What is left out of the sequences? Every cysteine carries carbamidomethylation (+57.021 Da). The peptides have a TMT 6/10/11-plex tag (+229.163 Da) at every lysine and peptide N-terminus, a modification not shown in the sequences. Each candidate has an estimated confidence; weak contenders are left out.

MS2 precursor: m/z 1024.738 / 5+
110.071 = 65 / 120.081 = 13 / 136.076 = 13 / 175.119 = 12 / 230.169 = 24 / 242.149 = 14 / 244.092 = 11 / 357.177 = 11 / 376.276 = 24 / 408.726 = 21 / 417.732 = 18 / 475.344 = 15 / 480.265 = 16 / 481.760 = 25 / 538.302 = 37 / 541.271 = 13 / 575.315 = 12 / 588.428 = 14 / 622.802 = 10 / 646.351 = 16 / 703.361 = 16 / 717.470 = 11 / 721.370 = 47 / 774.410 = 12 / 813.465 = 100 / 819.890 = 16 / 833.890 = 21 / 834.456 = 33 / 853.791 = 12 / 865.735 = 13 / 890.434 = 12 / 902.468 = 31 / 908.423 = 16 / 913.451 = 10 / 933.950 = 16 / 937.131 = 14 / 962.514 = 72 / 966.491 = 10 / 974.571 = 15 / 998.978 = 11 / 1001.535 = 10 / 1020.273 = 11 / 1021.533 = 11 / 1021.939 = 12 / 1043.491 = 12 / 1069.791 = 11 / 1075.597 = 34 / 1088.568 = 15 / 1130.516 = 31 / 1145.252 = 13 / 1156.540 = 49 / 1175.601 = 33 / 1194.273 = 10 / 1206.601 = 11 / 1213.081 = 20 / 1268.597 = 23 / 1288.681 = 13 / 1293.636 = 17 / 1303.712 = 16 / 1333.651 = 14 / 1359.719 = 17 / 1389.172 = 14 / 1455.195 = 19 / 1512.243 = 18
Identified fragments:
110.07: H immonium
376.28: y1
230.17: tag ion
974.57: y6
475.34: y2
588.43: y3
136.08: Y immonium
120.08: F immonium
853.79: b16^3
717.47: y4
Putative IDs:
#1 VYIGGEDYEKEFTPKDYLTTYYSFHSGPVAEQEIVK: tentative
Precursor neutral mass: 5118.654 Da

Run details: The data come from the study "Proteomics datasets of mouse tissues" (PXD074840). The sample was sourced from Mus musculus. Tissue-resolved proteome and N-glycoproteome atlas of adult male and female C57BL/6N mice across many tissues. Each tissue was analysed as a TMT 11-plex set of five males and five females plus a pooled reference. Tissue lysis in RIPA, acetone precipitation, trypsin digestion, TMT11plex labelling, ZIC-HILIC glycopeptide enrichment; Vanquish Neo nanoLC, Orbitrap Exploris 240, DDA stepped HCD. Proteins were proteolysed with trypsin. The instrument in this experiment was Orbitrap Exploris 240; ions were fragmented by HCD.